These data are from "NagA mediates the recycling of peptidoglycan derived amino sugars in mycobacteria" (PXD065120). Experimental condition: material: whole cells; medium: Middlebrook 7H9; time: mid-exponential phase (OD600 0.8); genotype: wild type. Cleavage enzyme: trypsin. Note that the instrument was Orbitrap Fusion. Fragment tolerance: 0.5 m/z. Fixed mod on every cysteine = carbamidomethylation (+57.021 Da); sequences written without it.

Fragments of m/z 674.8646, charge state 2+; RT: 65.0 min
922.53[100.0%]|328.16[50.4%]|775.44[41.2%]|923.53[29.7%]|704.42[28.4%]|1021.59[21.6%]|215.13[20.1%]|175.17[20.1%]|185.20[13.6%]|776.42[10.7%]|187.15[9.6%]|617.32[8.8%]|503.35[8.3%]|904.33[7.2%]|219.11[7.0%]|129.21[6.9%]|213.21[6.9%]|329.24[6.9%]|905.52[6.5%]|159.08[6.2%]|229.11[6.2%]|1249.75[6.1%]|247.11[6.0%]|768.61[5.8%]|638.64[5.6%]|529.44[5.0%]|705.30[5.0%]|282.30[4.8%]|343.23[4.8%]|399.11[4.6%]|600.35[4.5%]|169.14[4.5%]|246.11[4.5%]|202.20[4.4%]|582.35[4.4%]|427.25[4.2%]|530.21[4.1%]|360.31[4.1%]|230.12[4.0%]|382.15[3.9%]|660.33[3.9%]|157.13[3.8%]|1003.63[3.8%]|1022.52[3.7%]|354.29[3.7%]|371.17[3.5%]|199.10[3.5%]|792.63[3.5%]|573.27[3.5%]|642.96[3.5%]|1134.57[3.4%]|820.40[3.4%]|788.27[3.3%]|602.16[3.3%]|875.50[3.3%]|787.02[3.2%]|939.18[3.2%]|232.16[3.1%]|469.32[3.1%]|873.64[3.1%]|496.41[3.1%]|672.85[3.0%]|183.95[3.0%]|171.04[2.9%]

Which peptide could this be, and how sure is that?
VDLVFASNSQLR
Conf.: secure, 99%

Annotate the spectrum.
157.13 → y1-H2O
175.17 → y1
187.15 → a2
215.13 → b2
328.16 → b3
427.25 → b4
503.35 → y4
600.35 → y5-NH3
617.32 → y5
704.42 → y6
705.30 → y6+i
775.44 → y7
776.42 → y7+i
922.53 → y8
923.53 → y8+i
1003.63 → y9-H2O
1021.59 → y9
1022.52 → y9+i
1249.75 → y11

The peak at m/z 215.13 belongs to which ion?
For m/z 215.13, the assignment is b2: the first 2 residues (VD), charge 1+.

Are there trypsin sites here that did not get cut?
None present.

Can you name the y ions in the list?
y1, y4, y5, y6, y7, y8, y9 and y11.